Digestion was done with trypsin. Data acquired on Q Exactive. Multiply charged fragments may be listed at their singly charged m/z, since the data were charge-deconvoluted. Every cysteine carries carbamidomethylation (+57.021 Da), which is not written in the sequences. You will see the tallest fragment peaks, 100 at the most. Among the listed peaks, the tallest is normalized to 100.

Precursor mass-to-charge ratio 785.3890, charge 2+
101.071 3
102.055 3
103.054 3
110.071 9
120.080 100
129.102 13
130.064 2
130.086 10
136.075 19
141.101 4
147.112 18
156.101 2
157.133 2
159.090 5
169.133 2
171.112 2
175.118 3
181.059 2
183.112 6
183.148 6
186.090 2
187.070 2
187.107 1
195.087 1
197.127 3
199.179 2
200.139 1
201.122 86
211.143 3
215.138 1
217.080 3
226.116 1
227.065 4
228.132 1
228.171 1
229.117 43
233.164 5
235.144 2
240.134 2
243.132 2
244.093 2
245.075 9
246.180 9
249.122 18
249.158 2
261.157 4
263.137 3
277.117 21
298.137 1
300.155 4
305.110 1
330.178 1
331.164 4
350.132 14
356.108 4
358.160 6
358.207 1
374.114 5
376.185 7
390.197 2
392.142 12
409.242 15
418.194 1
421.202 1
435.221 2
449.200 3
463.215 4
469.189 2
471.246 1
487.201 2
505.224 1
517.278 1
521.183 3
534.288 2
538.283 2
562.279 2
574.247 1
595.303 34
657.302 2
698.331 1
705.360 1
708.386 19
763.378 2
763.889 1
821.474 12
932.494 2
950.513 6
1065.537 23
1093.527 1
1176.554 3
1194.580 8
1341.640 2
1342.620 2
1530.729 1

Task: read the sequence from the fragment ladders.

Precursor m/z 785.3890, charge 2+, neutral mass 1568.763 Da.

y ions, from the C-terminus, starting at water plus a proton (19.018):
y1 147.112: +128.094 = K
y2 246.180: +99.068 = V
y3 409.242: +163.062 = Y
y4 538.283: +129.041 = E
y5 595.303: +57.020 = G
y6 708.386: +113.083 = L/I
y7 821.474: +113.088 = L/I
y8 950.513: +129.039 = E
y9 1065.537: +115.024 = D
y10 1194.580: +129.043 = E
y11 1341.640: +147.060 = F
Last y -> MH+ (whole peptide): 228.13 = perhaps D + L/I, or E + V (order unknown)

The b series goes from the N-terminus, and its starting value is a proton (1.007):
b2 229.117: +228.110 = perhaps D + L/I, or E + V, or M + P (order unknown)
b3 376.185: +147.068 = F
b4 505.224: +129.039 = E

That gives [228.110]FEDELLGEYVK; these steps do not settle the rest. L = Leu or Ile.

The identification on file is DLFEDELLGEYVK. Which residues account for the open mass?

DL weighs 228.111, for the gap of 228.110.
Total: 1568.761 Da calculated, 1568.763 Da from the precursor.

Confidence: very high, 99%
Fragment annotation: y_1 147.112 | y_2 246.180 | y_3 409.242 | y_4 538.283 | y_5 595.303 | y_6 708.386 | y_7 821.474 | y_8 950.513 | y_9 1065.537 | y_10 1194.580 | y_11 1341.640 | b_2 229.117 | b_3 376.185 | b_4 505.224 | y_1-H2O 129.102 | y_1-NH3 130.086 | y_8-H2O 932.494 | a_2 201.122 | internal-LG 171.112 | internal-GE 187.070 | internal-EL-CO 215.138 | internal-ED-CO 217.080 | internal-ED-H2O 227.065 | internal-LF-CO 233.164 | internal-YV-CO 235.144 | internal-EL 243.132 | internal-ED 245.075 | internal-FE-CO 249.122 | internal-LF 261.157 | internal-YV 263.137 | internal-FE 277.117 | internal-LGE 300.155 | internal-GEY 350.132 | internal-EDE-H2O 356.108 | internal-DEL 358.160 | internal-EDE 374.114 | internal-LFE 390.197 | internal-FED 392.142 | internal-GEYV 449.200 | internal-LGEY 463.215 | internal-EDEL 487.201 | internal-FEDE 521.183 | imm E 102.055 | imm F 120.080 | imm Y 136.075